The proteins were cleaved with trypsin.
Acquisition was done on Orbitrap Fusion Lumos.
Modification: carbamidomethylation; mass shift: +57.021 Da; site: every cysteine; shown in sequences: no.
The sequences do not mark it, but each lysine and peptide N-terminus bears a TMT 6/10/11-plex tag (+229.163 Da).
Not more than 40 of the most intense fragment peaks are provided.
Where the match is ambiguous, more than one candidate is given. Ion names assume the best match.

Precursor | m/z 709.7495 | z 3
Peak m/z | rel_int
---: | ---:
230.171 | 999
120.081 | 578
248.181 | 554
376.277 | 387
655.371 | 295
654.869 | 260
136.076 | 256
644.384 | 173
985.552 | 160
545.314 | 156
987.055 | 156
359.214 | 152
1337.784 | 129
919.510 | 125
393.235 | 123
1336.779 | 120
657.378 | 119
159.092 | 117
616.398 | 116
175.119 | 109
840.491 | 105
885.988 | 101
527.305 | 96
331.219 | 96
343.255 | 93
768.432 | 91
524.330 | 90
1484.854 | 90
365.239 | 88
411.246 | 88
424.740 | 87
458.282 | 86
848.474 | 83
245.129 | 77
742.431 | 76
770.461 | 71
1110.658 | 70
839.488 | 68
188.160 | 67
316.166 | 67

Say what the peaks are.
y1 = 376.277 | y10 = 1336.779 | y11 2+ = 742.431 | b1 = 359.214 | b2 = 458.282 | b3 = 545.314 | b4 = 644.384 | b6 = 848.474 | b7 = 919.510 | y3-NH3 = 616.398 | b3-H2O = 527.305 | a1 = 331.219 | imm F = 120.081 | intact tag = 230.171 | y10 isotope = 1337.784

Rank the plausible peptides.
  EVSVFGAVSELFTRK	0.99

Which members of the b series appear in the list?
b1, b2, b3, b4, b6 and b7.

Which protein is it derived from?
Hydroxymethylglutaryl-CoA lyase, mitochondrial (Hmgcl, P38060), residues 123 to 137.

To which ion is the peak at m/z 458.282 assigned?
The ion b2 gives the peak at m/z 458.282; it corresponds to the first 2 residues (EV), charge 1+.

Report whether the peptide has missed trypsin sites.
n = 1; after R14.